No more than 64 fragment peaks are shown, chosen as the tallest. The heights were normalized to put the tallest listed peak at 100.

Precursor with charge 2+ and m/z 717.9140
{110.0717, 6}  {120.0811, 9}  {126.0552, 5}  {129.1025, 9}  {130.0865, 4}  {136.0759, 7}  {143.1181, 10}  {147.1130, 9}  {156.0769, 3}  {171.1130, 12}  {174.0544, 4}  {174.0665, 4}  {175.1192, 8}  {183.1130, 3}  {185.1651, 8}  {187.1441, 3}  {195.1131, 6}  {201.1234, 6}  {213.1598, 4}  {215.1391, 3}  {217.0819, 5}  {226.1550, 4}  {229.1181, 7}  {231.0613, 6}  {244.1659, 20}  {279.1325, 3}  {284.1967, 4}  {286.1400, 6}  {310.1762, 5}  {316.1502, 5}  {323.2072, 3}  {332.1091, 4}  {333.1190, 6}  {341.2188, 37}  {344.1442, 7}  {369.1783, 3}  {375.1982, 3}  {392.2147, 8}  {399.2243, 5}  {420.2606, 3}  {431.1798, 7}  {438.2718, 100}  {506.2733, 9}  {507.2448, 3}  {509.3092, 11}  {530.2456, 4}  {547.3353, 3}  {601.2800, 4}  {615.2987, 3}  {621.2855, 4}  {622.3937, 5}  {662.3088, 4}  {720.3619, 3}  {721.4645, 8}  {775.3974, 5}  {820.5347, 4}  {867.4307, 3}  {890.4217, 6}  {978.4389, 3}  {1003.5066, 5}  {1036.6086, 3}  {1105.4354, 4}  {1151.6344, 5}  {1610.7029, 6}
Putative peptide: LGIDTDVVLAPPPK
How sure: secure
Close rivals: nothing close
Modifications: none
Cleavages seen: 11 of 13
Neutral mass: 1433.813 Da
Order not fixed by the main ion series: L1-G2, T5-D6
Ion assignments:
- 147.1130: y1 +K
- 244.1659: y2 +P
- 341.2188: y3 +P
- 438.2718: y4 +P
- 509.3092: y5 +A
- 622.3937: y6 +L
- 721.4645: y7 +V
- 820.5347: y8 +V
- 1036.6086: y10 +TD
- 1151.6344: y11 +D
- 171.1130: b2 +LG
- 284.1967: b3 +I
- 399.2243: b4 +D
- 615.2987: b6 +TD
- 129.1025: y1-H2O
- 130.0865: y1-NH3
- 226.1550: y2-H2O
- 323.2072: y3-H2O
- 420.2606: y4-H2O
- 143.1181: a2
- 185.1651: VL-CO internal
- 195.1131: PP internal
- 201.1234: ID-CO internal
- 213.1598: VL internal
- 217.0819: DT internal
- 229.1181: ID internal
- 286.1400: GID internal
- 316.1502: TDV internal
- 332.1091: DTD internal
- 431.1798: DTDV internal

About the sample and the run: Species in the dataset: Spodoptera frugiperda and Trichoplusia ni. Experimental condition: strain: Sf21; material: cells; extract: tryptic peptides, high pH reversed-phase prefractionated; method: MaxQuant Andromeda peak list, HCD FTMS. Enzymatic digestion was performed using trypsin. The software merged each recognised isotope cluster into one peak at charge 1.